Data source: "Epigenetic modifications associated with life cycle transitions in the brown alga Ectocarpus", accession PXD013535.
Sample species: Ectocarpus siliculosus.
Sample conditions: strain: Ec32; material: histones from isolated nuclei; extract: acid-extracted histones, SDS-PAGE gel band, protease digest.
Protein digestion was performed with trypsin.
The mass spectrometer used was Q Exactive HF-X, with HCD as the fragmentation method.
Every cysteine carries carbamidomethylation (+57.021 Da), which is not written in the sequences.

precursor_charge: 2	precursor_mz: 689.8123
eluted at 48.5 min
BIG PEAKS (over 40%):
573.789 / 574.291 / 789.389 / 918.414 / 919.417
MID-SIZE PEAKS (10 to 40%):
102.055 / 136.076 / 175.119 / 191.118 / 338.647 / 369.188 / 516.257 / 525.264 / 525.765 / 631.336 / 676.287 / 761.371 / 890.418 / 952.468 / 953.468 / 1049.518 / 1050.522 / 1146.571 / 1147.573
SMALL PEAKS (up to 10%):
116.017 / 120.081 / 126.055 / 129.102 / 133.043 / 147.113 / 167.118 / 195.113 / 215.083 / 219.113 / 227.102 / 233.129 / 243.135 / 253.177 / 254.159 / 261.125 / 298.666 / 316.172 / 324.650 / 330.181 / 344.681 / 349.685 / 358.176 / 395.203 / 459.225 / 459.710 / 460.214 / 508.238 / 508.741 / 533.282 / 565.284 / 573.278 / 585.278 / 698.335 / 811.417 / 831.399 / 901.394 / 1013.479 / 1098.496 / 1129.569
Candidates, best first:
#1 AFM(ox)SDLSEAYTK (prob. 0.90)
Precursor mass error: -1.6 ppm; Explained intensity: 9%; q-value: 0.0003; Source protein: Plant heme peroxidase family profile domain-containing protein (Esi_0064_0006, D8LR83); Species: Ectocarpus siliculosus; Neutral mass: 1377.610 Da; Order not fixed by the main ion series: A1-F2, S4-D5, S7-T11
What each peak is: 147.113 -> y1; 698.335 -> y6; 811.417 -> y7; 1013.479 -> y9; 219.113 -> b2; 129.102 -> y1-H2O; 191.118 -> a2; 102.055 -> imm E; 120.081 -> imm F; 136.076 -> imm Y